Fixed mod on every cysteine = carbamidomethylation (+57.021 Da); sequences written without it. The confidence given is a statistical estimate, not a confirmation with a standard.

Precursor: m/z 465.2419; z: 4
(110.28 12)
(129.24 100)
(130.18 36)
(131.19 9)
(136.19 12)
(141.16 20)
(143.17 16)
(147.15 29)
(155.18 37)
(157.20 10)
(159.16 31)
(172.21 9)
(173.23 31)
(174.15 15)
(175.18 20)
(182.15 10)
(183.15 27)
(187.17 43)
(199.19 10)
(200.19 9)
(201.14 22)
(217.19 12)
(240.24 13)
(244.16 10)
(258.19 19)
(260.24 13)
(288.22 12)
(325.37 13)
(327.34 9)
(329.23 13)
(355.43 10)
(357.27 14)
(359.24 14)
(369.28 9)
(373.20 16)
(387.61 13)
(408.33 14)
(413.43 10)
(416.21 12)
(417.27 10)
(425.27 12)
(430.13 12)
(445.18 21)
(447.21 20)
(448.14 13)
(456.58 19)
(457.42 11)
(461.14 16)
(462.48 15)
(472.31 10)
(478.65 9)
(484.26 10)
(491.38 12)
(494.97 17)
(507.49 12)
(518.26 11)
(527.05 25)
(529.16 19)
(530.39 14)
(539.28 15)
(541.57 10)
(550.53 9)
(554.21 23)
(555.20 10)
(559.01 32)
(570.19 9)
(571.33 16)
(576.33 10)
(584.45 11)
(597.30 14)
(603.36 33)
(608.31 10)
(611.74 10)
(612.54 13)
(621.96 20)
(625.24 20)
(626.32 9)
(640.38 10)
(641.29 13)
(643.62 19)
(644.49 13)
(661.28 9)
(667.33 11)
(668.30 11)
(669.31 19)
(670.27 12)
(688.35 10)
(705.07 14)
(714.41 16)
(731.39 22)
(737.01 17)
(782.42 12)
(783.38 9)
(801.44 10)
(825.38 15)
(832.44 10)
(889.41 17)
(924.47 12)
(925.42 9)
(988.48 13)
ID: QAGEGEAVKVDLNRPM(ox)K
Estimated confidence: very high, 99%
Also possible: nothing close
Backbone bonds with an ion: 8 of 16 | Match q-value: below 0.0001 | Protein match: Fumarate hydratase class I, anaerobic (fumB, P14407) | Species: Escherichia coli | Neutral mass: 1856.938 Da
Peak labels: 147.15 is y1, 661.28 is y5, 889.41 is y7, 988.48 is y8, 494.97 is y8++, 559.01 is y9++, 608.31 is y10++, 737.01 is y13++, 801.44 is y14++, 129.24 is y1-H2O or b3++, 373.20 is y3-H2O or y9+++

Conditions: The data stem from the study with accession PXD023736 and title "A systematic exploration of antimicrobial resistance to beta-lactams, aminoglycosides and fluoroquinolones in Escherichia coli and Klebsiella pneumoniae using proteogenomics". Species: Escherichia coli. Recorded for this sample: material: cell pellet; medium: Mueller-Hinton II broth; time: overnight culture. Proteins were subjected to digestion with trypsin. The mass spectrometer used was Orbitrap Fusion Lumos, with HCD as the fragmentation method. Fragment tolerance: 0.5 m/z.